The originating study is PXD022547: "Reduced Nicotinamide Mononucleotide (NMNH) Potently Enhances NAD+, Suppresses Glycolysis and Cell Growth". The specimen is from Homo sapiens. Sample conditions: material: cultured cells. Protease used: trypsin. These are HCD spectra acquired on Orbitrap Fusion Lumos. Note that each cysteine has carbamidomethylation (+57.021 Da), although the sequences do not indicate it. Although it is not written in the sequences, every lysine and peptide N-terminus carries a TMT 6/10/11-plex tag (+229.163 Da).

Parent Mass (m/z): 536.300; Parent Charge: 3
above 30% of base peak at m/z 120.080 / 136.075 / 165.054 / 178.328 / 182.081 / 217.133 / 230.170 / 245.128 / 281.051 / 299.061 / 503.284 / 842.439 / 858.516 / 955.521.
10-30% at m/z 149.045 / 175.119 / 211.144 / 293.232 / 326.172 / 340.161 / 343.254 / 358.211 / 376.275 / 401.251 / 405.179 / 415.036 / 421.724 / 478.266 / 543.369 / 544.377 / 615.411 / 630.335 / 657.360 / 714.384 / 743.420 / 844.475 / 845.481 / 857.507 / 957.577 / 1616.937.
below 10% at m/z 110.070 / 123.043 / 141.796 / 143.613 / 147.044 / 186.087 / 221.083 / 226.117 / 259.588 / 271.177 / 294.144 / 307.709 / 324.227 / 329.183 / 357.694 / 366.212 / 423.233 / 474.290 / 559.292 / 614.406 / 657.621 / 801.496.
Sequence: LCPGGQLPFLLY [0.99]
Modifications: only the fixed ones
Chemical formula: C74[13C]4H120N15[15N]O18S
Monoisotopic mass: 1605.8792 Da
Bonds covered: 7 of 11
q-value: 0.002
Source protein: Chloride intracellular channel protein 1 (CLIC1, O00299)
Position in protein: 58-69
Protein's organism: Homo sapiens
Observed mass: 1605.878 Da
Order not fixed by the main ion series: P3-G4, P8-L11
Annotation: 182.08: y1 +Y, 343.25: b1 +L, 503.28: b2 +C, 657.36: b4 +PG, 714.38: b5 +G, 842.44: b6 +Q, 955.52: b7 +L, 340.16: internal-PGGQ, 358.21: internal-LPF, 120.08: imm. F, 136.08: imm. Y, 230.17: whole tag